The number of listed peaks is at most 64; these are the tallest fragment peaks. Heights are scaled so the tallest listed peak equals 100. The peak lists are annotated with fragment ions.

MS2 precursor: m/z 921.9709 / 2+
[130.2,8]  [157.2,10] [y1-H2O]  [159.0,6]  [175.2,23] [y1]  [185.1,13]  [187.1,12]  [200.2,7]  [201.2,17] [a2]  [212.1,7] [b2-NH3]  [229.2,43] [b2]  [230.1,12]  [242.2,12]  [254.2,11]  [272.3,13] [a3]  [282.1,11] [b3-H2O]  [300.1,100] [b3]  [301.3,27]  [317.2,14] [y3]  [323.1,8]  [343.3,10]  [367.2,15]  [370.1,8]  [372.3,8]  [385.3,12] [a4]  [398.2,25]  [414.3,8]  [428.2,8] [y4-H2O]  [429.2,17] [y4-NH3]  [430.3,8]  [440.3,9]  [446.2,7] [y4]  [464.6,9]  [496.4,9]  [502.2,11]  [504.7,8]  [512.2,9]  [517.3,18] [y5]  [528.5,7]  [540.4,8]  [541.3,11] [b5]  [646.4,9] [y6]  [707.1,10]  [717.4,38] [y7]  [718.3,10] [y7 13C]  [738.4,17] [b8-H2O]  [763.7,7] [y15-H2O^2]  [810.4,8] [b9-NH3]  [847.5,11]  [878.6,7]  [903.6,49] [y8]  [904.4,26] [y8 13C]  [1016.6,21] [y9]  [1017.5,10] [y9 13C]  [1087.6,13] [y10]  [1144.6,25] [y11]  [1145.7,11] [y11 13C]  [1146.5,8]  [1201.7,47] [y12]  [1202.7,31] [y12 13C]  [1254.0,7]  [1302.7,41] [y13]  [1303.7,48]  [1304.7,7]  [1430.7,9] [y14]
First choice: IDALQTGGALWAEAEAAR (99%)
Modifications: none; Calculated monoisotopic mass: 1841.9272 Da; Precursor mass error: +0.0 ppm; Matched intensity: 65%; Bonds covered: 15 of 17; Measured neutral mass: 1841.927 Da

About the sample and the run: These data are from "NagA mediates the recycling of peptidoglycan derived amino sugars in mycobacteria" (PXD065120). Taxon: Mycolicibacterium smegmatis. Digestion was done with trypsin. The mass spectrometer was Orbitrap Fusion. Low-resolution MS/MS; allow 0.5 m/z on fragment masses.